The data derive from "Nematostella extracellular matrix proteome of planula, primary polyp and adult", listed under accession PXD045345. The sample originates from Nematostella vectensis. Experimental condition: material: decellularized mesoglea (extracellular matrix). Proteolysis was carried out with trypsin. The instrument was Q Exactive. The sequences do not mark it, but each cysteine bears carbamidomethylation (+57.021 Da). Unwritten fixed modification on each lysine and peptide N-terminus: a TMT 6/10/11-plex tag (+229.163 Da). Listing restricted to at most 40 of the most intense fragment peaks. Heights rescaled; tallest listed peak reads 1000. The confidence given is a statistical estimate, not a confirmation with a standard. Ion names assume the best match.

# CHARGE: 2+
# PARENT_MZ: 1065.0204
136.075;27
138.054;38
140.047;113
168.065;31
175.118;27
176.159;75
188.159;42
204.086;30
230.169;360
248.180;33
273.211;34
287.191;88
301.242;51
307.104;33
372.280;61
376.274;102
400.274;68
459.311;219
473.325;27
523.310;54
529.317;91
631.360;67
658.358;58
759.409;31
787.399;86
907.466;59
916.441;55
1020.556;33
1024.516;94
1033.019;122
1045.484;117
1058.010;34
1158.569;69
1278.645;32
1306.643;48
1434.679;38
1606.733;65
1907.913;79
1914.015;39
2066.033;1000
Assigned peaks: 376.274 [y1 +K], 523.310 [y2 +M[+15.9949]], 287.191 [b1 +G], 400.274 [b2 +L], 529.317 [b3 +E], 658.358 [b4 +E], 787.399 [b5 +E], 916.441 [b6 +E], 1045.484 [b7 +E], 1158.569 [b8 +L], 1434.679 [b10 +FE], 1606.733 [b12 +GD], 459.311 [y2-CH4SO], 631.360 [y4-CH4SO], 907.466 [y6-CH4SO], 1020.556 [y7-CH4SO], 1278.645 [y9-CH4SO], 372.280 [a2], 759.409 [a5], 1033.019 [precursor-CH4SO++], 230.169 [whole tag]
Peptide call: GLEEEEELFEGDM[+15.9949]K (50%) / GIEEEEELFEGDM[+15.9949]K (50%)
These differ only by I and L, which have the same mass.
Observed mass: 2128.026 Da